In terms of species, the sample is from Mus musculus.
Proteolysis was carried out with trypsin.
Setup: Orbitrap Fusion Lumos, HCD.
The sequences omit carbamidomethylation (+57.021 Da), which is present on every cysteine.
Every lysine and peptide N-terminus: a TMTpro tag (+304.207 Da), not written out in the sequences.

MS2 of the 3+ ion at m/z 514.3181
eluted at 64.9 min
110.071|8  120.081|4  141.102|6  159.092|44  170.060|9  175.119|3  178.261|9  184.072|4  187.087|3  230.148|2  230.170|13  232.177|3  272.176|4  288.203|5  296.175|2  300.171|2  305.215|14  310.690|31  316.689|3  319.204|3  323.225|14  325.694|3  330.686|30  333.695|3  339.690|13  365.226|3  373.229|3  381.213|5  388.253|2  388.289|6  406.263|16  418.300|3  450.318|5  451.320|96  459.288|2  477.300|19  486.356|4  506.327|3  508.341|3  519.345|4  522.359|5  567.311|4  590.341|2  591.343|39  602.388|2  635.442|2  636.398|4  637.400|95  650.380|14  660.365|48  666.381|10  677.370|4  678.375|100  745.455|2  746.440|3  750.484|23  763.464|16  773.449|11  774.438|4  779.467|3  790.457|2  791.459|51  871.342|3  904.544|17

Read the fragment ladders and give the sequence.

Converting the precursor at m/z 514.3181 (3+) to neutral mass gives 1539.932 Da.

From the C-terminus, the y series, with water plus one proton (19.018) as its origin:
y1 451.320: +432.302 = K(+304.21)
y2 637.400: +186.080 = W
y3 750.484: +113.084 = L/I
Step from the final y ion to the whole peptide (MH+): 790.46 = a gap (residues unknown)

Starting from a proton (1.007), the b series reads from the N-terminus:
b1 406.263: +405.256 = T with the terminal +304.21
b2 477.300: +71.037 = A
b3 591.343: +114.043 = N
b4 678.375: +87.032 = S
b5 791.459: +113.084 = L/I
b6 904.544: +113.085 = L/I
Step from the last b ion to MH+ less water: 618.39 = a gap (could be K(+304.21) + W, in either order)

Peptide match TANSLLWK; calc. mass 1539.927 Da. Note that the steps do not separate L from I.

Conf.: 0.99
Explained peaks:
159.09 → immonium W
272.18 → int LW-CO
300.17 → int LW
305.22 → whole tag
310.69 → y(2)-NH3++
319.20 → y(2)++
406.26 → b(1)+
451.32 → y(1)+
459.29 → b(2)-H2O+
477.30 → b(2)+
591.34 → b(3)+
637.40 → y(2)+
650.38 → a(4)+
660.37 → b(4)-H2O+
678.38 → b(4)+
750.48 → y(3)+
763.46 → a(5)+
773.45 → b(5)-H2O+
774.44 → b(5)-NH3+
791.46 → b(5)+
904.54 → b(6)+